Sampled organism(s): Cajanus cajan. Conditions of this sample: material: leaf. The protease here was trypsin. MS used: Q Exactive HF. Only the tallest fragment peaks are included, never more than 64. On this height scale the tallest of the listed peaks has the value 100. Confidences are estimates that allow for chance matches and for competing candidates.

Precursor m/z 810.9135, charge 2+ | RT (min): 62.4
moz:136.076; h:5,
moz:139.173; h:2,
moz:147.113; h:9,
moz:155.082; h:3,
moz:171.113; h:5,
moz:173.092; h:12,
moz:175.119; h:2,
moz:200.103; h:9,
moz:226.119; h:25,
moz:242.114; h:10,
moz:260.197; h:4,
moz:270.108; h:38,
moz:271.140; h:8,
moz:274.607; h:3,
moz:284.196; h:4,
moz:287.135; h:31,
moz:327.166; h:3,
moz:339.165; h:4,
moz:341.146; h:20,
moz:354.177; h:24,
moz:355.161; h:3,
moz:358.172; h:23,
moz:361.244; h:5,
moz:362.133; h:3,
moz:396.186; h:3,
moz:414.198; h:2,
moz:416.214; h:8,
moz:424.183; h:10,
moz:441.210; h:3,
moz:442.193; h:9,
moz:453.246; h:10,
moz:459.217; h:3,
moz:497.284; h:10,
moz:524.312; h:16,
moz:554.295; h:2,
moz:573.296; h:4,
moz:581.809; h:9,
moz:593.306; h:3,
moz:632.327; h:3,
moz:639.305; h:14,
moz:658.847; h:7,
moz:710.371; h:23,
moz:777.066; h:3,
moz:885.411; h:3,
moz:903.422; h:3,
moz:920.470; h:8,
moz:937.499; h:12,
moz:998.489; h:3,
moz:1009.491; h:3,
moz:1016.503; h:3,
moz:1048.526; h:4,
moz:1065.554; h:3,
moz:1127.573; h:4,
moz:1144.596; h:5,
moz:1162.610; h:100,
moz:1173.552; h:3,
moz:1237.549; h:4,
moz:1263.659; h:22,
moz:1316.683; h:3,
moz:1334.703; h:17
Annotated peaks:
| m/z | ion |
|---|---|
| 1162.610 | y10 |
| 270.108 | b2-NH3 |
| 287.135 | b2 |
| 226.119 | int PQ |
| 354.177 | int PQQ |
| 710.371 | y6 |
| 358.172 | b3 |
| 1263.659 | y11 |
| 341.146 | b3-NH3 |
| 1334.703 | y12 |
| 524.312 | y4 |
| 639.305 | int PQQVAD |
| 937.499 | y8 |
| 173.092 | int AT |
| 453.246 | int PQQV |
| 581.809 | y10 2+ |
| 147.113 | y1 |
| 442.193 | b4-NH3 |
| 920.470 | y8-NH3 |
| 658.847 | y12-H2O 2+ |
| 136.076 | immonium Y |
| 171.113 | int VA |
| 361.244 | y3 |
| 1144.596 | y10-H2O |
| 1048.526 | y9-NH3 |
| 573.296 | y10-NH3 2+ |
| 260.197 | y2 |
| 1065.554 | y9 |
| 459.217 | b4 |
| 1316.683 | y12-H2O |
| 632.327 | y11 2+ |
| 327.166 | int TPQ |
| 155.082 | int AT-H2O |
| 441.210 | b4-H2O |
| 414.198 | int QVAD |
Assignment: DK(+43.01)ATPQQVADYTLK - high
Elemental formula: C70H113N19O25
Precursor mass error: -1.9 ppm
Explained intensity: 81%
Organism: Cajanus cajan
Precursor neutral mass: 1619.812 Da